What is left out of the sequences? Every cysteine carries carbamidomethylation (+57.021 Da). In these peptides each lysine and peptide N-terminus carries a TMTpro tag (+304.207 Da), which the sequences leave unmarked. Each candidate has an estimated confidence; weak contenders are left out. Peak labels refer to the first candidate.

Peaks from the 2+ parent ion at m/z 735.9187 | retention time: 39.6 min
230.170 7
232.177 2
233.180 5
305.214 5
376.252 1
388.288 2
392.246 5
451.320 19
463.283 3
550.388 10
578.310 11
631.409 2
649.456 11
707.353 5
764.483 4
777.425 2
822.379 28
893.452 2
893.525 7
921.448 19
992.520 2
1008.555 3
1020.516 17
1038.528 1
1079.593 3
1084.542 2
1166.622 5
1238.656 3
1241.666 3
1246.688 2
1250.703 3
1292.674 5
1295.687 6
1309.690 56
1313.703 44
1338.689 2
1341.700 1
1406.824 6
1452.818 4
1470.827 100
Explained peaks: 305.21 = tag ion | 392.25 = b1 | 451.32 = y1 | 463.28 = b2 | 550.39 = y2 | 578.31 = b3 | 649.46 = y3 | 707.35 = b4 | 764.48 = y4 | 822.38 = b5 | 893.45 = a6 | 893.53 = y5 | 921.45 = b6 | 992.52 = a7 | 1008.56 = y6 | 1020.52 = b7 | 1079.59 = y7 | 1470.83 = precursor
Assignment: SADEDVVK (prob. 99%)
Modified residues: only the fixed ones
Chemical formula: C51[13C]14H109N11[15N]4O22
Intensity explained: 61%
Cleavages seen: 7 of 7
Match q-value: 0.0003
From protein: Transmembrane protein 132B (Tmem132b, A0A0G2K3D9)
Position in protein: 470-477
Measured neutral mass: 1469.823 Da
Residues whose order the peaks leave open: none

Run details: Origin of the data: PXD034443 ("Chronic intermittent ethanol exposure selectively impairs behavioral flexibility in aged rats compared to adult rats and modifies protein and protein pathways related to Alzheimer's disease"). Taxon: Rattus norvegicus. Sample details: material: hippocampus; time: aged (70 weeks old at start); tmt mix: ethanol gavage and water gavage rats; fraction: 13. The digestion used trypsin. Analysis was carried out on Q Exactive HF.